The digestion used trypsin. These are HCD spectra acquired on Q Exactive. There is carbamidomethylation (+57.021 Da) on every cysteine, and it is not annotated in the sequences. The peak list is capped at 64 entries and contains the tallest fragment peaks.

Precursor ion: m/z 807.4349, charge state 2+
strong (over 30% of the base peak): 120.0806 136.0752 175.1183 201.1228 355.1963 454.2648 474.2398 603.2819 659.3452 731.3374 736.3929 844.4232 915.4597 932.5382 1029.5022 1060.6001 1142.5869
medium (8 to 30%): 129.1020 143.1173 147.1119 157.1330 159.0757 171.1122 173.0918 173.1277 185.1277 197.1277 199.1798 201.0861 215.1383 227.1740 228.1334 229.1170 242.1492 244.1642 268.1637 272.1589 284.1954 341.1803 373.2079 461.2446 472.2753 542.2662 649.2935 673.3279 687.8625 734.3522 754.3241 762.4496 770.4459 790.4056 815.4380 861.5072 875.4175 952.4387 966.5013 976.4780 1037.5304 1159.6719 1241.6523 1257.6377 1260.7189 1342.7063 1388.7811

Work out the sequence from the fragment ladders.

The precursor is at m/z 807.4349, its charge is 2+, and its neutral mass is 1612.855 Da.

Reading the y ions from the C-terminus, with water plus a proton (19.018) as the start:
y1 175.1183: +156.1005 = R
y 474.2398: +299.1215 = a gap, left open
y 603.2819: +129.0421 = E
y 731.3374: +128.0555 = Q
y 844.4232: +113.0858 = L/I
y 915.4597: +71.0365 = A
y 1029.5022: +114.0425 = N
y 1142.5869: +113.0847 = L/I
y 1241.6523: +99.0654 = V
y 1342.7063: +101.0540 = T
Gap from the last y ion to MH+: 271.16 = a gap, left open

b-ion series, N-terminus onward, starting at 1.007 (a proton):
b2 159.0757: +158.0684 = a gap, perhaps A + S, or G + T
b3 272.1589: +113.0832 = L/I
b4 373.2079: +101.0490 = T
b5 472.2753: +99.0674 = V

These singly charged ions give only part of the sequence: [158.0684]LTVLNALQE[299.1215]R. I and L are not distinguished.

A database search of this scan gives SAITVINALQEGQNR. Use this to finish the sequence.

SA accounts for the 158.0684 gap (calc. 158.069).
GQN accounts for the 299.1215 gap (calc. 299.123).
Whole peptide: calculated 1612.853 Da, measured 1612.855.

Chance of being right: 99%
Peak assignments:
* 175.1183 = y1
* 474.2398 = y4
* 603.2819 = y5
* 731.3374 = y6
* 844.4232 = y7
* 915.4597 = y8
* 1029.5022 = y9
* 1142.5869 = y10
* 1241.6523 = y11
* 1342.7063 = y12
* 159.0757 = b2
* 272.1589 = b3
* 373.2079 = b4
* 472.2753 = b5
* 355.1963 = b4-H2O
* 454.2648 = b5-H2O
* 244.1642 = a3
* 157.1330 = int AI-CO
* 173.1277 = int TV-CO
* 185.1277 = int AI
* 197.1277 = int IT-H2O
* 201.1228 = int TV
* 215.1383 = int IT
* 228.1334 = int IN
* 242.1492 = int LQ